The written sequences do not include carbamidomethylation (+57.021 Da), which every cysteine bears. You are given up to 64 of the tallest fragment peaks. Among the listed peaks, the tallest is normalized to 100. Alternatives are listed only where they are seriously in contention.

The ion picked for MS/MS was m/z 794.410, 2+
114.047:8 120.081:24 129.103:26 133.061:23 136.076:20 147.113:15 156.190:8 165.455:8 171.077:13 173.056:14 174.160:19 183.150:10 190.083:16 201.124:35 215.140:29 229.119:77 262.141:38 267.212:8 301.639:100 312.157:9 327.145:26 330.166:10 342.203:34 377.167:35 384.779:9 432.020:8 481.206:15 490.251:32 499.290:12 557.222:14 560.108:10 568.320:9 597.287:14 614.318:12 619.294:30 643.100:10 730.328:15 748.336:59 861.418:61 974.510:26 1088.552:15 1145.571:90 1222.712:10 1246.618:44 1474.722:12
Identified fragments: y1 147.11, y2 262.14, y3 377.17, y4 490.25, y5 619.29, y6 748.34, y7 861.42, y8 974.51, y9 1088.55, y10 1145.57, y11 1246.62, y13 1474.72, b2 229.12, b3 342.20, b6 614.32, y1-H2O 129.10, y6-H2O 730.33, b6-NH3 597.29, a2 201.12, int(LT) 215.14, int(DLT-H2O) 312.16, int(DLT) 330.17
Sequences that fit:
1. IDLTGNLIEEIDDK (99%)
PTMs: none | Molecular formula: C68H114N16O27 | Calculated mass: 1586.8039 Da | Intensity explained: 65% | Bond coverage: 13 of 13 | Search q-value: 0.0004 | Protein match: Mimecan (ogn.S, Q66KZ5) | Taxon: Xenopus laevis

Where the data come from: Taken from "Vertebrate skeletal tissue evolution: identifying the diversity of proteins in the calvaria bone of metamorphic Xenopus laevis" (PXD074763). Organism of origin: Xenopus laevis. The sample: material: calvaria bone (frontoparietal); time: stage NF60 (metamorphic tadpole). For digestion, trypsin was used. These spectra were measured on Q Exactive HF-X. Fragment peaks have been charge-reduced to 1+ wherever their charge could be determined.